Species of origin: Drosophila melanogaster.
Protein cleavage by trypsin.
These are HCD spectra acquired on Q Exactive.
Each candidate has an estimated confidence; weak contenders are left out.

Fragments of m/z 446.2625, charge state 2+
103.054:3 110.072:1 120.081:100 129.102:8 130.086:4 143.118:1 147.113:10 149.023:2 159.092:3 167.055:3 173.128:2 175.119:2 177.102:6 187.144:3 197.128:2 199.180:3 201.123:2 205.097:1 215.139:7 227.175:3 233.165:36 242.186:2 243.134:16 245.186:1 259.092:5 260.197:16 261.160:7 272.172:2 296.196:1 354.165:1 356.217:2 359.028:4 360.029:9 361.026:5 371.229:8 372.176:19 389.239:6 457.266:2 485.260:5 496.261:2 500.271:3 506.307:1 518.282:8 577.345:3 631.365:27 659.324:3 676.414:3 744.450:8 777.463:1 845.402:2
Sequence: FLLEELK [secure, 98%]
Modifications: none | Precursor error: -1.0 ppm | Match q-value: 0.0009 | Observed mass: 890.510 Da
Matched peaks:
m/z 147.11: y1
m/z 260.20: y2
m/z 389.24: y3
m/z 518.28: y4
m/z 631.37: y5
m/z 744.45: y6
m/z 261.16: b2
m/z 129.10: y1-H2O
m/z 130.09: y1-NH3
m/z 242.19: y2-H2O
m/z 371.23: y3-H2O
m/z 500.27: y4-H2O
m/z 233.17: a2
m/z 199.18: int(LL-CO)
m/z 215.14: int(LE-CO)
m/z 227.18: int(LL)
m/z 243.13: int(LE)
m/z 259.09: int(EE)
m/z 354.17: int(LEE-H2O)
m/z 356.22: int(LLE)
m/z 372.18: int(LEE)
m/z 485.26: int(LLEE)
m/z 120.08: imm. F